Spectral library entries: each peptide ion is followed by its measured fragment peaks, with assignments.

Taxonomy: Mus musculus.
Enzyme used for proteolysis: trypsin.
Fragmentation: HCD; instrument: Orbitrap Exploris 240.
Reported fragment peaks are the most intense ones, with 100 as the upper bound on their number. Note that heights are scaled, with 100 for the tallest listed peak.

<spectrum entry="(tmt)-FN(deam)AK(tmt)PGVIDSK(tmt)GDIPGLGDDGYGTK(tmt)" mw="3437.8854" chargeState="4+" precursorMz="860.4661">
<m_z>124.072 124.166 136.074 137.773 155.079 157.941 159.955 173.147 175.153 176.157 188.157 226.884 228.099 228.109 230.166 248.177 252.671 349.240 376.270 377.233 386.254 395.243 408.528 429.295 446.779 460.774 461.279 477.316 492.258 530.281 534.336 544.321 549.904 555.232 563.294 566.824 573.349 587.345 617.337 644.389 648.379 654.442 654.825 673.377 673.712 682.436 697.396 701.399 711.077 711.739 720.460 730.421 732.363 739.890 754.417 762.430 763.939 764.438 791.126 821.451 845.443 851.800 869.440 894.983 896.148 910.542 921.548 927.508 930.504 931.003 931.507 973.038 983.198 983.536 999.579 1009.564 1019.531 1023.485 1041.488 1066.605 1089.248 1094.584 1098.582 1107.107 1134.081 1151.165 1151.519 1155.577 1211.591 1260.648 1265.159 1308.643 1315.279 1370.753 1396.732 1402.791 1421.732 1526.868 1658.072 2937.994</m_z>
<rel>3.5 3.6 8.9 3.7 5.3 3.5 3.7 6.7 4.4 5.7 4.3 3.6 9.9 8.5 63.2 5.1 3.8 6.6 15.1 17.3 6.1 9.7 4.0 11.5 10.2 5.9 8.0 10.0 91.8 3.9 42.8 4.6 3.4 6.7 5.0 5.8 14.7 15.2 12.9 4.9 4.3 4.2 5.0 49.8 100.0 4.5 12.8 14.2 5.0 9.8 3.6 7.3 5.6 6.5 47.8 9.0 12.4 21.9 4.5 4.4 7.3 4.9 22.0 4.7 10.8 7.4 6.3 4.1 6.3 9.8 21.4 4.0 4.6 20.9 3.6 17.7 7.5 4.0 22.0 6.0 6.5 7.5 12.6 4.4 5.2 3.8 4.0 6.6 11.7 8.9 4.5 31.2 3.8 5.1 5.8 5.9 11.0 7.4 4.0 4.2</rel>
<label>"" "" "imm. Y" "" "internal PG" "" "" "" "" "" "" "" "" "" "whole tag" "" "" "a1" "y1" "b1" "" "" "" "internal AK(tmt)" "" "b4++" "" "y2" "b2" "" "y3" "internal N(deam)AK(tmt)" "" "internal PGLGDD" "b3" "" "" "b7++" "internal DSK(tmt)G" "" "" "" "y11++" "b13+++" "b13+++ 13C" "" "y4" "b9++" "b14+++" "" "" "" "" "" "y5" "b16+++" "" "" "" "" "" "" "y6" "" "" "" "" "" "" "" "" "" "y23+++" "" "b5-H2O" "b13++" "y16++" "y8-H2O" "y8" "" "" "" "" "" "" "" "" "" "y10" "" "" "y11" "" "" "" "" "y12" "" "" ""</label>
</spectrum>
Confidence: 99%

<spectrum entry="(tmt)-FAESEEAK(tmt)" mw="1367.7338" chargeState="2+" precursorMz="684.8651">
<m_z>110.070 111.388 113.106 113.114 136.074 157.130 159.137 173.147 175.116 175.153 176.157 186.150 186.266 188.156 228.108 230.166 240.518 248.176 330.266 345.192 349.239 376.270 377.233 420.274 447.307 448.269 457.155 517.766 527.350 533.210 549.315 574.296 576.347 577.309 652.866 664.340 675.866 705.387 765.385 792.418 793.380 864.353 894.426 903.453 921.456 922.421 992.493 993.457 1003.127 1011.466 1139.559 1146.596 1149.598 1192.582 1194.573 1210.598 1211.595 1214.597</m_z>
<rel>21.1 3.2 3.2 6.3 4.3 3.4 3.3 5.4 7.4 4.9 6.1 4.8 4.0 5.7 4.0 100.0 4.1 16.7 4.6 3.9 8.2 21.4 22.8 4.1 23.6 14.7 3.2 4.5 3.5 4.3 5.7 3.8 10.4 22.0 29.1 9.1 6.3 5.0 8.3 18.1 17.5 3.6 9.4 5.7 10.5 23.1 24.9 12.7 3.3 9.0 13.2 10.8 6.2 6.4 6.1 29.7 41.4 22.1</rel>
<label>"" "" "" "" "" "" "" "" "" "" "" "" "" "" "" "whole tag" "" "" "" "" "a1" "y1" "b1" "a2" "y2" "b2" "" "" "" "" "a3" "" "y3" "b3" "" "b4" "" "y4" "a5" "y5" "b5" "" "a6" "y6-H2O" "y6" "b6" "y7" "b7" "" "" "" "" "" "" "" "" "" ""</label>
</spectrum>
Confidence: 99%

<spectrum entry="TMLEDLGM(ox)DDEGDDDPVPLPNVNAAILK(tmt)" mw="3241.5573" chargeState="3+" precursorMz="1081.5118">
<m_z>115.085 116.069 157.095 167.079 169.131 183.146 184.105 186.121 197.125 205.097 211.141 212.100 212.108 213.084 214.115 215.136 228.104 229.126 230.167 231.057 233.092 243.130 248.177 257.120 266.146 283.172 311.167 320.086 346.174 358.156 370.202 376.270 403.102 408.182 422.233 425.207 433.169 435.110 451.223 468.249 479.217 488.349 489.352 496.124 496.244 500.154 505.232 514.134 521.300 522.259 532.144 533.227 538.289 539.285 548.192 550.253 564.152 567.280 572.230 574.282 576.344 584.857 590.240 602.434 612.420 618.315 629.159 635.341 647.171 652.370 663.220 663.336 673.469 680.361 685.313 689.349 689.924 703.321 706.376 744.180 744.505 760.338 762.193 777.411 841.521 851.220 858.546 869.517 902.248 905.338 930.228 948.236 957.612 966.245 1054.629 1071.655 1151.684 1168.705 1361.817 1378.838</m_z>
<rel>3.5 5.4 7.1 7.0 16.6 28.8 11.7 3.8 7.7 16.3 13.3 77.7 3.3 4.0 6.5 3.3 6.8 4.8 19.2 3.4 21.2 4.3 5.2 4.7 3.5 11.7 44.3 3.6 7.8 14.1 5.2 57.4 3.7 7.5 5.5 17.6 3.4 7.0 3.4 5.4 6.5 3.4 100.0 3.3 20.9 3.3 5.0 4.5 6.0 3.8 5.1 5.1 3.5 3.7 5.3 11.1 5.5 14.2 8.2 3.8 3.9 16.9 10.7 66.9 3.3 4.2 4.2 3.1 4.7 3.4 3.5 6.5 73.5 7.8 4.0 3.3 3.7 5.4 4.2 3.2 42.8 3.3 3.6 3.4 6.3 3.9 64.5 4.1 3.6 3.3 3.7 3.7 20.6 8.6 3.9 9.5 5.8 54.8 3.2 20.4</rel>
<label>"" "" "" "" "internal PV-CO" "internal PL-CO" "internal PN-CO" "internal NV-CO" "internal PV" "a2" "internal PL" "internal PN" "" "internal DP" "internal NV" "internal LE-CO" "" "" "whole tag" "internal DD" "b2" "internal LE" "" "internal NAA" "" "" "internal PNV" "internal GM(ox)D" "b3" "internal LED" "internal NAAI" "y1" "internal GDDD" "" "internal PLPN" "internal PNVN" "internal DLGM(ox)" "internal GM(ox)DD" "" "" "" "" "y2" "" "internal PNVNA" "" "" "" "internal PLPNV" "" "" "" "" "" "" "" "" "internal PNVNAA" "b5-H2O" "" "y9-NH3++" "y9++" "b5" "y3" "" "" "" "internal PLPNVN" "" "" "" "" "y4" "" "b6-H2O" "" "y11++" "b6" "" "" "y5" "b7" "" "" "y6-NH3" "" "y6" "" "" "" "" "" "y7" "" "y8-NH3" "y8" "y9-NH3" "y9" "y11-NH3" "y11"</label>
</spectrum>
Confidence: 98%

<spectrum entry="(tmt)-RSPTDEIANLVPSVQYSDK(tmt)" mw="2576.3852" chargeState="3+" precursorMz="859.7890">
<m_z>112.011 135.442 136.755 142.026 157.095 158.889 159.275 167.079 180.765 184.338 185.089 186.084 190.645 200.136 228.099 228.109 228.131 230.167 236.387 266.146 284.156 301.182 315.163 344.244 357.721 376.270 386.265 393.713 412.213 416.101 444.237 449.226 456.831 458.233 459.121 477.158 480.067 490.287 491.295 500.777 509.314 514.774 527.349 536.293 541.284 550.292 560.314 566.826 575.273 578.325 593.316 598.307 598.802 607.312 640.852 641.343 649.856 663.854 682.361 699.388 713.387 739.393 741.385 747.380 769.401 786.417 803.300 851.428 852.416 869.441 898.431 915.456 924.484 928.421 968.510 1028.544 1037.535 1055.540 1071.583 1099.576 1134.577 1136.563 1152.589 1185.624 1196.601 1197.585 1213.615 1298.704 1326.696 1397.770 1425.769 1762.246 2280.162 2419.347 2464.805</m_z>
<rel>1.2 1.4 1.2 1.2 3.7 1.2 1.2 3.6 1.3 1.6 7.7 3.1 1.3 1.6 2.0 2.7 3.6 15.0 1.7 3.7 2.6 2.3 1.3 1.7 1.8 27.1 1.8 20.4 4.7 1.4 3.5 1.5 1.3 18.5 1.3 1.2 1.3 1.2 5.7 5.3 1.4 12.9 1.6 2.6 1.8 34.0 1.3 4.0 1.3 20.6 6.5 2.5 4.4 100.0 1.9 2.2 9.1 20.6 2.0 1.6 5.8 2.5 23.6 1.6 1.4 12.8 1.4 3.6 5.4 12.9 3.4 7.8 2.5 1.3 5.2 3.6 1.5 6.2 2.6 5.0 2.2 1.5 41.9 2.2 2.4 1.4 19.2 13.1 5.9 13.3 5.0 1.6 1.4 1.7 2.0</rel>
<label>"" "" "" "" "internal SP-CO" "" "" "internal SP-H2O" "" "" "internal SP" "internal AN" "" "internal NL-CO" "" "" "internal NL" "whole tag" "" "internal VPS-H2O" "internal VPS" "" "internal SVQ" "" "" "y1" "b1" "b5++" "internal PSVQ" "" "" "b6-H2O++" "" "b6++" "" "" "" "" "y2" "" "" "b7++" "" "" "b8-H2O++" "b8++" "y3-H2O" "" "internal PSVQY" "y3" "" "b9-H2O++" "b9-NH3++" "b9++" "" "" "" "b10++" "" "" "b11++" "" "y4" "" "" "b5" "" "y5-H2O" "y5-NH3" "y5" "b6-NH3" "b6" "" "" "y6" "b7" "y7-H2O" "y7" "a8" "b8" "y8-H2O" "" "y8" "a9" "b9-NH3" "" "b9" "a10" "b10" "a11" "b11" "" "" "" ""</label>
</spectrum>
Confidence: 99%

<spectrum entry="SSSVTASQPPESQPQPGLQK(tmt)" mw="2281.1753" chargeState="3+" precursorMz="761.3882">
<m_z>115.085 145.095 147.074 155.079 157.059 159.110 173.089 175.069 181.094 187.105 195.110 198.084 198.121 199.068 199.105 201.120 208.105 209.089 216.095 226.079 226.115 227.099 230.167 242.110 244.089 248.177 260.120 262.099 268.161 270.141 288.151 296.120 296.157 306.140 309.114 313.146 314.130 315.161 324.151 327.125 331.156 333.171 341.177 343.156 345.134 357.171 359.187 361.166 376.270 383.186 386.244 393.171 396.218 398.162 410.197 411.181 416.170 424.176 426.192 428.208 441.267 442.186 444.203 462.214 479.219 481.278 487.299 490.284 493.233 497.227 504.327 511.243 515.238 521.227 533.248 539.237 556.264 584.257 614.358 617.408 636.289 653.315 667.295 674.428 712.314 730.323 736.349 753.470 754.454 759.401 764.344 767.912 770.479 771.479 882.509 899.536 961.550 979.559 996.587 1107.618</m_z>
<rel>11.3 2.3 2.5 9.8 2.6 3.1 4.2 3.0 1.6 1.6 4.3 2.6 6.3 1.9 2.7 2.9 2.9 3.3 7.3 6.0 16.7 9.5 12.2 2.0 11.7 1.6 1.9 2.4 4.1 3.5 2.4 2.9 2.9 1.6 1.6 2.1 5.4 2.0 13.0 2.0 3.0 1.6 3.4 5.9 1.6 1.8 1.6 1.6 19.4 1.7 19.8 4.6 3.7 2.5 4.7 7.7 1.6 4.8 2.7 9.8 1.9 5.5 2.8 2.1 2.2 1.7 4.6 1.9 2.1 3.7 24.9 6.1 3.3 14.2 1.7 24.6 2.1 2.5 2.2 9.3 2.2 6.6 1.9 20.2 1.5 2.1 3.5 1.9 2.1 2.7 8.7 12.2 2.3 100.0 7.3 3.1 3.9 2.2 22.8 2.0</rel>
<label>"" "internal TA-CO" "a2" "internal PG" "b2-H2O" "internal SV-CO" "internal TA" "b2" "" "internal SV" "internal PP" "internal SQ-H2O" "internal QP-CO" "" "internal PE-CO" "internal VT" "" "internal PE-H2O" "internal SQ" "" "internal QP" "internal PE" "whole tag" "internal TAS-H2O" "b3-H2O" "" "internal TAS" "b3" "internal PGL" "internal SVT-H2O" "internal SVT" "internal PES-H2O" "" "internal PPE-H2O" "" "internal SQP" "internal PES" "" "internal PPE" "internal ESQ-H2O" "" "a4" "" "b4-H2O" "internal ESQ" "" "internal SVTA" "b4" "y1" "" "y5++" "" "internal QPGL" "" "internal SQPP" "internal PPES" "" "" "" "" "" "internal PESQ" "b5-H2O" "b5" "" "" "y2-NH3" "y7-NH3++" "" "" "y2" "" "b6-H2O" "" "b6" "internal PPESQ" "" "" "" "y3" "internal PPESQP" "" "internal PESQPQ" "y4" "" "b8-H2O" "" "" "y5-NH3" "y12-NH3++" "" "y12++" "" "y5" "y6-NH3" "y6" "" "y7-NH3" "y7" "y8-NH3"</label>
</spectrum>
Confidence: 99%